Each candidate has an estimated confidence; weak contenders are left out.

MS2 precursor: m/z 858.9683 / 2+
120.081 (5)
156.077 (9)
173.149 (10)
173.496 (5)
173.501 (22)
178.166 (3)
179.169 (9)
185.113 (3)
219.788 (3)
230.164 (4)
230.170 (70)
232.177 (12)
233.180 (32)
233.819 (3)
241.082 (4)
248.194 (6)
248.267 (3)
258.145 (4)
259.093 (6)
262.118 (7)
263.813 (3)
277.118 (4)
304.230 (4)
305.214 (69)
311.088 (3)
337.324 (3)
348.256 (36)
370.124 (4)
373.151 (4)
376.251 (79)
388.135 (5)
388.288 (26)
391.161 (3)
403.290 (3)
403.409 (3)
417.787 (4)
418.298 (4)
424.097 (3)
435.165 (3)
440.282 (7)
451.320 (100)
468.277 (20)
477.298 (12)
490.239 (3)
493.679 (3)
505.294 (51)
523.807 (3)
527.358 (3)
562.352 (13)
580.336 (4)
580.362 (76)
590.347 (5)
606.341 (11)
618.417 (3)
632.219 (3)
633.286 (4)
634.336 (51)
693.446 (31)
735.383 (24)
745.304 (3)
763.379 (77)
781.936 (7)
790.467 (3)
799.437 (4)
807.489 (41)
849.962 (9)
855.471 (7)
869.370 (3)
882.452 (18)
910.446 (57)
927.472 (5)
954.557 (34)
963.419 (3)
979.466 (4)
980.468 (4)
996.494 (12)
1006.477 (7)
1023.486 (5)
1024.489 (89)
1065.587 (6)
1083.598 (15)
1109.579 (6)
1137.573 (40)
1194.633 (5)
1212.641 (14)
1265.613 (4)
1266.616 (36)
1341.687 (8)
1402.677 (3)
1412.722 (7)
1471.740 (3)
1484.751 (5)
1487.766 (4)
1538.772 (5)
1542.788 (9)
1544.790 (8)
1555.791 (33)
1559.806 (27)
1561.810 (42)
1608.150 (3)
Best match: (+304.21)-AEEEFNIEK(+304.21)
Est. probability: 99%
Modifications: a TMTpro tag on the N-terminus and a TMTpro tag on K9
Precursor error: -0.4 ppm
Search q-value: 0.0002
Observed mass: 1715.922 Da
Order not fixed by the main ion series: none
Peaks accounted for: 120.081 F immonium, 241.082 int(EE-H2O), 259.093 int(EE), 262.118 int(FN), 277.118 int(EF), 305.214 tag ion, 348.256 a1, 370.124 int(EEE-H2O), 373.151 int(EFN-H2O), 376.251 b1, 388.135 int(EEE), 391.161 int(EFN), 451.320 y1, 477.298 a2, 505.294 b2, 562.352 y2-H2O, 580.362 y2, 606.341 a3, 634.336 b3, 693.446 y3, 735.383 a4, 763.379 b4, 790.467 y4-NH3, 807.489 y4, 849.962 prec-H2O++, 882.452 a5, 910.446 b5, 954.557 y5, 996.494 a6, 1006.477 b6-H2O, 1024.489 b6, 1065.587 y6-H2O, 1083.598 y6, 1109.579 a7, 1137.573 b7, 1194.633 y7-H2O, 1212.641 y7, 1266.616 b8, 1341.687 y8

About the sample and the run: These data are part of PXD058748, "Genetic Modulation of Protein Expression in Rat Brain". Origin (species): Rattus norvegicus. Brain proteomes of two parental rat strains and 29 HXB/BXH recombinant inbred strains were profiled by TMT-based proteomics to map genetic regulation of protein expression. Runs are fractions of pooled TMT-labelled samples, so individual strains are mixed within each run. Sample conditions: material: whole brain. Cleavage enzyme: trypsin. Instrument: Orbitrap Fusion (fragmentation by HCD).